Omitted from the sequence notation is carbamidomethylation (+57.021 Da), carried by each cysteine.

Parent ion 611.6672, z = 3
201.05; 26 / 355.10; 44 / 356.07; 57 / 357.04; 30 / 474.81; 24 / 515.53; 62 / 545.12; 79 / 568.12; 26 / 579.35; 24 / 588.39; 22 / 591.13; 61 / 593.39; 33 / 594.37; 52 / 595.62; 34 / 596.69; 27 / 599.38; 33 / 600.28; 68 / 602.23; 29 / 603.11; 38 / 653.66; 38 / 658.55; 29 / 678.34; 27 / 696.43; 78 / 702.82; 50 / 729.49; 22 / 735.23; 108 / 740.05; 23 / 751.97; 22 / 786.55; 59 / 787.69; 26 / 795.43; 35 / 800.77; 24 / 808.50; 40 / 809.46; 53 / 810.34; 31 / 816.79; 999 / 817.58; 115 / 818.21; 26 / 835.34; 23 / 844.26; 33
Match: NRAGEATFTVQLDVLAK
Est. probability: 99%
Modifications: none | Chemical formula: C80H133N23O26 | Precursor error: +0.3 ppm | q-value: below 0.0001 | Protein's organism: Mus musculus | Order taken from the database: N1-E5, T7-T9, L12-V14
Ions assigned:
201.05; 26 (n/a) / 355.10; 44 (n/a) / 356.07; 57 (n/a) / 357.04; 30 (n/a) / 474.81; 24 (b9^2) / 515.53; 62 (n/a) / 545.12; 79 (n/a) / 568.12; 26 (n/a) / 579.35; 24 (n/a) / 588.39; 22 (b11^2) / 591.13; 61 (n/a) / 593.39; 33 (n/a) / 594.37; 52 (n/a) / 595.62; 34 (n/a) / 596.69; 27 (n/a) / 599.38; 33 (b6) / 600.28; 68 (n/a) / 602.23; 29 (n/a) / 603.11; 38 (n/a) / 653.66; 38 (y12^2) / 658.55; 29 (y6) / 678.34; 27 (n/a) / 696.43; 78 (n/a) / 702.82; 50 (n/a) / 729.49; 22 (n/a) / 735.23; 108 (n/a) / 740.05; 23 (n/a) / 751.97; 22 (b14^2) / 786.55; 59 (y7) / 787.69; 26 (y7 M+1) / 795.43; 35 (n/a) / 800.77; 24 (n/a) / 808.50; 40 (b15^2) / 809.46; 53 (n/a) / 810.34; 31 (n/a) / 816.79; 999 (n/a) / 817.58; 115 (n/a) / 818.21; 26 (n/a) / 835.34; 23 (n/a) / 844.26; 33 (b16^2)

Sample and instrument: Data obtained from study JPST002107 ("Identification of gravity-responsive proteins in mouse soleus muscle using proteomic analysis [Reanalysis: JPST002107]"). Sample origin: Mus musculus. The protease here was trypsin. Which instrument? LTQ Orbitrap Elite. The fragment scans are low resolution (about ±0.5 m/z).